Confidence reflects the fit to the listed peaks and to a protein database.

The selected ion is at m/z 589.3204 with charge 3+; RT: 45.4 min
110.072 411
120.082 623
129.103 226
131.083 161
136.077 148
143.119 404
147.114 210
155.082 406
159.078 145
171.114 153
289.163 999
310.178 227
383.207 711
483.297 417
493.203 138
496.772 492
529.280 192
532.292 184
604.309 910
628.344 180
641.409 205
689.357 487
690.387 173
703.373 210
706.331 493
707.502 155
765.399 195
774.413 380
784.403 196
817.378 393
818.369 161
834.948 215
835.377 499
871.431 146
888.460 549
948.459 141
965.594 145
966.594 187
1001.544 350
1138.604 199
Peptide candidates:
1. PGFQVVHLNAVTVDNR (99%)
Precursor mass error: +6.9 ppm | Intensity explained: 62% | Protein match: Zinc finger MYND domain-containing protein 19 (ZMYND19, Q96E35) | Residues: 82-97
Matched peaks: 110.072 is H immonium, 120.082 is F immonium, 143.119 is int AV-28, 155.082 is b2, 171.114 is int AV, 289.163 is y2, 383.207 is b7^2, 496.772 is b9^2, 529.280 is b5, 532.292 is b10^2, 604.309 is y5, 628.344 is b6, 703.373 is y6, 765.399 is b7, 774.413 is y7, 834.948 is y15^2, 871.431 is y8-17, 888.460 is y8, 1001.544 is y9, 1138.604 is y10

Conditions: The sample was taken from Homo sapiens. These are HCD spectra.